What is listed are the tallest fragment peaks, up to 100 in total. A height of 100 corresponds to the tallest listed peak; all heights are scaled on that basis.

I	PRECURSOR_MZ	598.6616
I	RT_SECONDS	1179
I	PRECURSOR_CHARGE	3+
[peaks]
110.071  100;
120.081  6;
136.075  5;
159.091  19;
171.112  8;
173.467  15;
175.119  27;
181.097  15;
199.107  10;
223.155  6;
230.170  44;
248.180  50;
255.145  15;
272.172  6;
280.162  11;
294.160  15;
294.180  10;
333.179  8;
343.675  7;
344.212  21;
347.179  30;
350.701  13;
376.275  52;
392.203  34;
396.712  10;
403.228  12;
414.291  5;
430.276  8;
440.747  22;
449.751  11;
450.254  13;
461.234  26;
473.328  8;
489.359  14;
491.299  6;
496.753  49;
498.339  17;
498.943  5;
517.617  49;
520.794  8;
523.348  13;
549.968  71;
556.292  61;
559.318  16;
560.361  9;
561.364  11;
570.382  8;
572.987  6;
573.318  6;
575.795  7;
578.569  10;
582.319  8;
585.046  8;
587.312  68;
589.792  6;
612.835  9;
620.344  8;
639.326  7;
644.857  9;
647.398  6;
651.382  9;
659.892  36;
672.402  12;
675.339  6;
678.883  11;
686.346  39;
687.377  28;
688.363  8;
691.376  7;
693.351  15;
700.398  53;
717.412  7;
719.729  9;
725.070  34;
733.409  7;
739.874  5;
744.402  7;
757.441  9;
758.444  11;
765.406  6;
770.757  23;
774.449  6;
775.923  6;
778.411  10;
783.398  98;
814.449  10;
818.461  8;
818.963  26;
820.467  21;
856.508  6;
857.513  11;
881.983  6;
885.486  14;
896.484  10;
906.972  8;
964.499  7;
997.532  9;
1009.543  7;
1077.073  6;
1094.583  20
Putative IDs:
1. [TMT6plex]-YGHLPTLPPADVER [99%]
Modified residues: a TMT 6/10/11-plex tag on the N-terminus
Monoisotopic mass: 1792.9675 Da
Precursor error: -2.5 ppm
Backbone bonds with an ion: 9 of 13
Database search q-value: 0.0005
From protein: Small ribosomal subunit protein uS9m (CTHT_0067870, G0SGX1)
Residues: 109-122
Protein's organism: Chaetomium thermophilum
Observed mass: 1792.963 Da
Ion assignments:
110.071: Imm-H
136.075: Imm-Y
175.119: y1
230.170: intact tag
294.160: b3^2+
343.675: y6^2+
350.701: b4^2+
392.203: y7^2+
403.228: y3
440.747: b6-H2O^2+
449.751: b6^2+
450.254: b2
559.318: a3
587.312: b3
672.402: a4
686.346: y6
687.377: b11-H2O^2+
700.398: b4
783.398: y7
896.484: y8
997.532: y9
1094.583: y10

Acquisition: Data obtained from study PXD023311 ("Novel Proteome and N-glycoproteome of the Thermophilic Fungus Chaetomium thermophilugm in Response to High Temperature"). In terms of species, the sample is from Thermochaetoides thermophila. Conditions of this sample: strain: CGMCC 3.17990; material: mycelium; medium: CCM medium; time: 3 days growth; temperature: 30, 50 and 55 °C mixed in one TMT set; fraction: 2. Proteins were cut into peptides with trypsin. Note that the data were acquired on Q Exactive Plus with HCD fragmentation.